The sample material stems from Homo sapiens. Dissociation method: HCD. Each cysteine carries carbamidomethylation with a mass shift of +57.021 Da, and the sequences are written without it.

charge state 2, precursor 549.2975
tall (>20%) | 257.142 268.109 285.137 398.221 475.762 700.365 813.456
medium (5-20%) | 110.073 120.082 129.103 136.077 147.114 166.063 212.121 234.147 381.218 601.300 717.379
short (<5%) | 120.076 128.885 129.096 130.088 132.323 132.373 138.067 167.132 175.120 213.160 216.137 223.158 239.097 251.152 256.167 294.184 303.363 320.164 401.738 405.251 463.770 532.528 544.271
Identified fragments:
mz,ion
285.137,b2
813.456,y7
475.762,y8++
700.365,y6
398.221,b3
257.142,a2
120.082,Imm-F
381.218,y3
601.300,y5
110.073,Imm-H
129.103,y1-H2O
234.147,y2
717.379,b6
136.077,Imm-Y
147.114,y1
320.164,internal VGY
251.152,internal HI
130.088,y1-NH3
223.158,internal HI-CO
216.137,y2-H2O
213.160,internal IV
Sequence: FHIVGYFSK (near certain, 99%)
Formula: C55H76N12O12
Monoisotopic mass: 1096.5706 Da
Explained intensity: 82%
Observed mass: 1096.580 Da